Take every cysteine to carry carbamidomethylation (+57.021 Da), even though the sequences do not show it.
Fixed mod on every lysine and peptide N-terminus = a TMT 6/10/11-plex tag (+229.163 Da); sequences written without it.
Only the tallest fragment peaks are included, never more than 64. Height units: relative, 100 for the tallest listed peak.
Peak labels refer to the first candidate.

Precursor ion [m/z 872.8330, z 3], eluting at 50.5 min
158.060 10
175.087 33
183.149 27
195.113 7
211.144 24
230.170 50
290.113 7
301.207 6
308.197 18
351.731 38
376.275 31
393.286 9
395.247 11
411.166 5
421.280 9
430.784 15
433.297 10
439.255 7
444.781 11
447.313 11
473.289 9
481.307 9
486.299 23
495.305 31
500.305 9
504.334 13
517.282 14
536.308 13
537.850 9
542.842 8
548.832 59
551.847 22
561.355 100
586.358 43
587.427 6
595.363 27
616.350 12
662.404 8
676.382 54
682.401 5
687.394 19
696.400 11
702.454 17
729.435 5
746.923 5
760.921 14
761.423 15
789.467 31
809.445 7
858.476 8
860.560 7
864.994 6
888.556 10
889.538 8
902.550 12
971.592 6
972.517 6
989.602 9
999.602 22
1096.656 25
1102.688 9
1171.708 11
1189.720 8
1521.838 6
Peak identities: 376.275 = y1+ +K, 447.313 = y2+ +A, 504.334 = y3+ +G, 561.355 = y4+ +G, 676.382 = y5+ +D, 789.467 = y6+ +I, 902.550 = y7+ +L, 999.602 = y8+ +P, 500.305 = y8++, 1096.656 = y9+ +P, 548.832 = y9++, 587.427 = b1+ +K, 702.454 = b2+ +D, 351.731 = b2++, 395.247 = b3++ +S, 888.556 = b4+ +V, 444.781 = b4++, 989.602 = b5+ +T, 495.305 = b5++, 1102.688 = b6+ +L, 551.847 = b6++, 1189.720 = b7+ +S, 595.363 = b7++, 696.400 = b8++ +W[Oxidation], 760.921 = b9++ +E, 809.445 = b10++ +P, 971.592 = b5-H2O+, 486.299 = b5-H2O++, 542.842 = b6-H2O++, 1171.708 = b7-H2O+, 586.358 = b7-H2O++, 687.394 = b8-H2O++, 860.560 = a4+, 183.149 = internal PL-CO, 195.113 = internal PP, 211.144 = internal PL, 290.113 = internal SW[Oxidation], 308.197 = internal PPL, 421.280 = internal PPLI, 439.255 = internal PLID, 536.308 = internal PPLID, 230.170 = cleaved tag, 761.423 = b9++ M+1
Candidate peptides:
* KDSVTLSW[Oxidation]EPPLIDGGAK (confidence 0.90)
Monoisotopic mass: 2615.4779 Da; Backbone bonds with an ion: 17 of 17; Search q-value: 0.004; Protein match: Titin (Ttn, A2ASS6); Taxon: Mus musculus; Residues whose order the peaks leave open: none

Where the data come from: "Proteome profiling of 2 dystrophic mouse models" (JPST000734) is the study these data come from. Source species: Mus musculus. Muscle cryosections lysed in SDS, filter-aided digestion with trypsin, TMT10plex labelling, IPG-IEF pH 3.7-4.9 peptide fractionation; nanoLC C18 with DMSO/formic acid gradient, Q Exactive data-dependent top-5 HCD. Recorded for this sample: strain: C57BL/6 background; material: tibialis anterior muscle; health: mixed: healthy and Duchenne muscular dystrophy models; multiplexed genotypes: wild type, mdx, mdx52 (3 mice each); fraction: IEF fraction 50. Digest: trypsin. Instrument and fragmentation method: Q Exactive, HCD.